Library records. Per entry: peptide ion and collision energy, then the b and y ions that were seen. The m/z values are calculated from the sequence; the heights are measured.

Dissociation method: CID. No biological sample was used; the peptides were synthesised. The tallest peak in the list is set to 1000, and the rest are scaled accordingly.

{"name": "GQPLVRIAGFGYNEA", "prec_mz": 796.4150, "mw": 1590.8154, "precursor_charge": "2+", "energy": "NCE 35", "peaks": [[283.140, 3, "b3"], [333.140, 35, "y3"], [382.742, 1, "b7²⁺"], [396.224, 13, "b4"], [418.261, 2, "b8²⁺"], [495.293, 43, "b5"], [496.204, 31, "y4"], [520.306, 2, "b10²⁺"], [549.272, 2, "y10²⁺"], [553.225, 114, "y5"], [598.807, 2, "y11²⁺"], [630.348, 14, "b12²⁺"], [651.394, 117, "b6"], [655.349, 3, "y12²⁺"], [687.370, 79, "b13²⁺"], [700.294, 100, "y6"], [703.875, 1000, "y13²⁺"], [751.891, 206, "b14²⁺"], [757.315, 377, "y7"], [764.478, 161, "b7"], [767.904, 6, "y14²⁺"], [828.352, 101, "y8"], [835.515, 572, "b8"], [892.536, 135, "b9"], [941.436, 60, "y9"], [1039.605, 460, "b10"], [1096.626, 54, "b11"], [1097.537, 172, "y10"], [1196.606, 55, "y11"], [1259.690, 99, "b12"], [1309.690, 9, "y12"], [1373.732, 20, "b13"], [1406.743, 134, "y13"], [1502.775, 1, "b14"]]}

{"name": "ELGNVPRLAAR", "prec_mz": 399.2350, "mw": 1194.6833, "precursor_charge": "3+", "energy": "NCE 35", "peaks": [[159.100, 1, "y3²⁺"], [175.119, 2, "y1"], [243.134, 13, "b2"], [246.156, 20, "y2"], [293.693, 29, "y5²⁺"], [300.155, 1, "b3"], [317.193, 21, "y3"], [342.219, 718, "y6²⁺"], [391.753, 1000, "y7²⁺"], [414.198, 1, "b4"], [430.277, 14, "y4"], [440.256, 6, "b8²⁺"], [448.775, 45, "y8²⁺"], [475.775, 1, "b9²⁺"], [477.286, 283, "y9²⁺"], [511.293, 1, "b10²⁺"], [513.267, 1, "b5"], [533.828, 2, "y10²⁺"], [610.320, 1, "b6"]]}

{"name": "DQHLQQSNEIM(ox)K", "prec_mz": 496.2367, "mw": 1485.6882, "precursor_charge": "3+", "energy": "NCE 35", "peaks": [[147.113, 194, "y1"], [147.578, 194, "y2²⁺"], [191.079, 7, "b3²⁺"], [204.120, 25, "y3²⁺"], [244.093, 130, "b2"], [247.622, 50, "b4²⁺"], [294.148, 444, "y2"], [311.651, 486, "b5²⁺"], [325.663, 128, "y5²⁺"], [369.179, 240, "y6²⁺"], [375.680, 529, "b6²⁺"], [381.152, 270, "b3"], [407.232, 599, "y3"], [419.196, 496, "b7²⁺"], [433.208, 386, "y7²⁺"], [476.218, 629, "b8²⁺"], [494.236, 1, "b4"], [497.237, 7, "y8²⁺"], [536.275, 529, "y4"], [540.739, 277, "b9²⁺"], [553.779, 118, "y9²⁺"], [597.281, 198, "b10²⁺"], [622.294, 917, "b5"], [622.309, 917, "y10²⁺"], [650.318, 1000, "y5"], [670.799, 427, "b11²⁺"], [686.338, 57, "y11²⁺"], [737.350, 758, "y6"], [750.353, 177, "b6"], [837.385, 53, "b7"], [865.408, 253, "y7"], [951.428, 11, "b8"], [993.467, 1, "y8"], [1080.470, 15, "b9"], [1193.555, 6, "b10"]]}

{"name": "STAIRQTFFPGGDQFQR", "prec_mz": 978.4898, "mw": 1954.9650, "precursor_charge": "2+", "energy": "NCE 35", "peaks": [[303.178, 8, "y2"], [373.208, 8, "b4"], [450.246, 19, "y3"], [453.246, 4, "b8²⁺"], [526.251, 8, "y9²⁺"], [529.309, 60, "b5"], [575.306, 3, "b10²⁺"], [578.305, 731, "y4"], [632.328, 2, "b12²⁺"], [650.309, 2, "y11²⁺"], [657.368, 24, "b6"], [693.331, 23, "y5"], [714.339, 23, "y12²⁺"], [750.353, 24, "y6"], [753.870, 4, "b14²⁺"], [758.416, 33, "b7"], [792.389, 33, "y13²⁺"], [807.374, 31, "y7"], [827.405, 23, "b15²⁺"], [848.931, 32, "y14²⁺"], [891.434, 9, "b16²⁺"], [904.427, 444, "y8"], [905.484, 259, "b8"], [934.974, 36, "y16²⁺"], [1051.496, 150, "y9"], [1052.552, 396, "b9"], [1149.605, 15, "b10"], [1198.564, 110, "y10"], [1206.627, 26, "b11"], [1263.648, 30, "b12"], [1299.612, 108, "y11"], [1378.675, 1000, "b13"], [1427.670, 103, "y12"], [1506.734, 36, "b14"], [1583.771, 2, "y13"], [1653.802, 24, "b15"], [1696.855, 1, "y14"], [1781.861, 83, "b16"]]}

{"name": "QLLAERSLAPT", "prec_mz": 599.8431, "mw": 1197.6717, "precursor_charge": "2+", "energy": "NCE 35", "peaks": [[217.118, 644, "y2"], [242.150, 52, "b2"], [288.155, 186, "y3"], [322.690, 1, "y6²⁺"], [355.234, 74, "b3"], [356.211, 7, "b6²⁺"], [387.211, 1, "y7²⁺"], [399.727, 2, "b7²⁺"], [401.239, 5, "y4"], [422.730, 4, "y8²⁺"], [426.271, 29, "b4"], [456.269, 8, "b8²⁺"], [479.272, 16, "y9²⁺"], [488.271, 17, "y5"], [491.788, 65, "b9²⁺"], [540.314, 121, "b10²⁺"], [555.314, 22, "b5"], [644.373, 60, "y6"], [711.415, 23, "b6"], [773.415, 75, "y7"], [798.447, 12, "b7"], [844.452, 141, "y8"], [911.531, 298, "b8"], [957.536, 155, "y9"], [982.568, 1000, "b9"], [1070.620, 3, "y10"], [1079.621, 4, "b10"]]}

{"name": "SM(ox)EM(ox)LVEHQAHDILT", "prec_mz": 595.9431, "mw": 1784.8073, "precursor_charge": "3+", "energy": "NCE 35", "peaks": [[233.150, 27, "y2"], [235.075, 19, "b2"], [346.234, 4, "y3"], [364.117, 7, "b3"], [399.211, 1, "y7²⁺"], [461.261, 2, "y4"], [467.741, 12, "y8²⁺"], [495.207, 9, "b8²⁺"], [511.153, 10, "b4"], [532.262, 7, "y9²⁺"], [559.236, 10, "b9²⁺"], [581.796, 16, "y10²⁺"], [624.237, 8, "b5"], [638.338, 12, "y11²⁺"], [663.284, 25, "b11²⁺"], [669.357, 3, "y6"], [711.856, 40, "y12²⁺"], [720.798, 219, "b12²⁺"], [723.305, 9, "b6"], [776.377, 200, "y13²⁺"], [777.340, 829, "b13²⁺"], [797.415, 4, "y7"], [833.882, 1000, "b14²⁺"], [849.895, 3, "y14²⁺"], [852.348, 6, "b7"], [934.474, 1, "y8"], [989.407, 3, "b8"], [1063.517, 1, "y9"], [1117.465, 1, "b9"], [1162.585, 1, "y10"], [1188.502, 3, "b10"], [1275.669, 1, "y11"]]}

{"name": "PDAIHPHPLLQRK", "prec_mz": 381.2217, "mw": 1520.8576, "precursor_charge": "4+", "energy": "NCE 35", "peaks": [[144.429, 2, "y3³⁺"], [147.113, 47, "y1"], [152.111, 3, "y2²⁺"], [213.087, 140, "b2"], [216.140, 17, "y3²⁺"], [252.169, 13, "y6³⁺"], [256.798, 16, "b7³⁺"], [267.637, 395, "b5²⁺"], [272.682, 104, "y4²⁺"], [284.124, 139, "b3"], [289.149, 11, "b8³⁺"], [297.856, 34, "y7³⁺"], [303.214, 117, "y2"], [316.164, 9, "b6²⁺"], [329.224, 59, "y5²⁺"], [364.538, 63, "b10³⁺"], [375.893, 16, "y9³⁺"], [384.693, 128, "b7²⁺"], [397.208, 140, "b4"], [407.224, 20, "b11³⁺"], [413.588, 106, "y10³⁺"], [431.272, 529, "y3"], [433.219, 205, "b8²⁺"], [437.267, 738, "y11³⁺"], [446.280, 217, "y7²⁺"], [459.258, 185, "b12³⁺"], [489.761, 293, "b9²⁺"], [494.806, 1000, "y8²⁺"], [534.267, 602, "b5"], [544.357, 784, "y4"], [546.303, 113, "b10²⁺"], [563.336, 102, "y9²⁺"], [610.333, 16, "b11²⁺"], [619.878, 53, "y10²⁺"], [631.320, 39, "b6"], [655.396, 11, "y11²⁺"], [657.441, 95, "y5"], [688.383, 1, "b12²⁺"], [754.493, 180, "y6"], [768.379, 29, "b7"], [865.432, 3, "b8"], [891.552, 23, "y7"], [988.605, 5, "y8"]]}

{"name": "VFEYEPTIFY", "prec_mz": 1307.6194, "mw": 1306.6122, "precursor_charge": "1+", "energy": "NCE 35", "peaks": [[376.187, 4, "b3"], [442.234, 7, "y3"], [539.250, 16, "b4"], [543.281, 2, "y4"], [640.334, 378, "y5"], [668.293, 81, "b5"], [765.345, 12, "b6"], [769.377, 37, "y6"], [866.393, 44, "b7"], [932.440, 29, "y7"], [979.477, 1000, "b8"], [1061.483, 14, "y8"], [1126.546, 444, "b9"], [1208.551, 2, "y9"]]}

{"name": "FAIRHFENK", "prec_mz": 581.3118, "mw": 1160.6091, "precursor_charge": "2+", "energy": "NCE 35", "peaks": [[219.113, 63, "b2"], [261.156, 332, "y2"], [313.182, 15, "b5²⁺"], [332.197, 32, "b3"], [386.716, 67, "b6²⁺"], [390.198, 54, "y3"], [415.717, 53, "y6²⁺"], [451.238, 243, "b7²⁺"], [472.259, 681, "y7²⁺"], [488.298, 255, "b4"], [507.778, 54, "y8²⁺"], [508.259, 1000, "b8²⁺"], [537.267, 193, "y4"], [625.357, 275, "b5"], [674.326, 139, "y5"], [772.425, 356, "b6"], [830.427, 63, "y6"], [901.468, 929, "b7"], [943.511, 60, "y7"], [1014.548, 61, "y8"], [1015.511, 261, "b8"]]}